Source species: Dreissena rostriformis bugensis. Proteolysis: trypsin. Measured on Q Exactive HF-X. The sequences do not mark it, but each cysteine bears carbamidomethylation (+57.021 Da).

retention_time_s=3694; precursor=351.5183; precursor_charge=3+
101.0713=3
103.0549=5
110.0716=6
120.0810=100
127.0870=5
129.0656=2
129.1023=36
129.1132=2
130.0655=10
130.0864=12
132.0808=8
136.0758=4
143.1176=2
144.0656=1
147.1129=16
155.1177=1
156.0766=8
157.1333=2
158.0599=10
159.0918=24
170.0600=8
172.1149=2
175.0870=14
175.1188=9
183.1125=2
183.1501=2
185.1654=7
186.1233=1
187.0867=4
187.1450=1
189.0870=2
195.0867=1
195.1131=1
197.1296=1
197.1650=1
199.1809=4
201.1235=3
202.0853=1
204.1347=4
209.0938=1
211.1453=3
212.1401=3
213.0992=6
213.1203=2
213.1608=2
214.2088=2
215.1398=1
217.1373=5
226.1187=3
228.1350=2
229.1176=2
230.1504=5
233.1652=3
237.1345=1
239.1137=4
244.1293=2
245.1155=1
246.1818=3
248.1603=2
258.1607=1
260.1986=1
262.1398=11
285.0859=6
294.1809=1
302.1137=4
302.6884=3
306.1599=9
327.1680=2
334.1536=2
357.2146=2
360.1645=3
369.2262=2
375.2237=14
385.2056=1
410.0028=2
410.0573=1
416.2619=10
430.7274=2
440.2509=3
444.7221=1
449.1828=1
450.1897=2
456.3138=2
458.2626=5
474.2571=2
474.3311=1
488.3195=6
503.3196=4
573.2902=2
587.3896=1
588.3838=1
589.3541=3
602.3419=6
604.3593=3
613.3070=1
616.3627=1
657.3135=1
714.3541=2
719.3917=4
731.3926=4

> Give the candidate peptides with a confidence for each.
FWDTKLDK - 0.99

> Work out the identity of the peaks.
120.0810 imm F; 129.1023 y1-H2O; 159.0918 imm W; 147.1129 y1; 375.2237 y3; 130.0864 y1-NH3; 262.1398 y2; 306.1599 a2; 458.2626 int(DTKL); 230.1504 int(TK); 719.3917 y6; 503.3196 y4; 302.1137 int(WD); 302.6884 y5^2+; 604.3593 y5; 201.1235 int(LD-CO); 212.1401 int(TK-H2O); 357.2146 y3-H2O; 334.1536 b2; 229.1176 int(LD); 244.1293 y2-H2O; 245.1155 y2-NH3; 449.1828 b3; 444.7221 b7-H2O^2+